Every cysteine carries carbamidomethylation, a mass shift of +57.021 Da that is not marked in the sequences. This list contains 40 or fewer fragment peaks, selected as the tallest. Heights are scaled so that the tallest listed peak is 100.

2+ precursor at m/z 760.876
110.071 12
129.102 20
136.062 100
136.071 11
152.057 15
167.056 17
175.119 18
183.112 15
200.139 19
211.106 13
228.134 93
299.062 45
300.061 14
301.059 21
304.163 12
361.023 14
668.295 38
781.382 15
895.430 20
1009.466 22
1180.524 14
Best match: LNIGNNNLSNYER
Assignment confidence: 99%
Mods: none | Cleavages seen: 8 of 12 | Organism: Bacillus subtilis | Order not fixed by the main ion series: L1-N2, G4-N5, S9-Y11
What each peak is: 175.119: y1, 304.163: y2, 668.295: y5, 781.382: y6, 895.430: y7, 1009.466: y8, 1180.524: y10, 228.134: b2, 211.106: b2-NH3, 200.139: a2

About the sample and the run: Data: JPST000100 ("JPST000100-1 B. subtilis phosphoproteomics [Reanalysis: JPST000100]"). Sample from Bacillus subtilis. The sample: extract: phosphopeptide enrichment. Proteolytic enzyme: trypsin. MS instrument: TripleTOF 5600.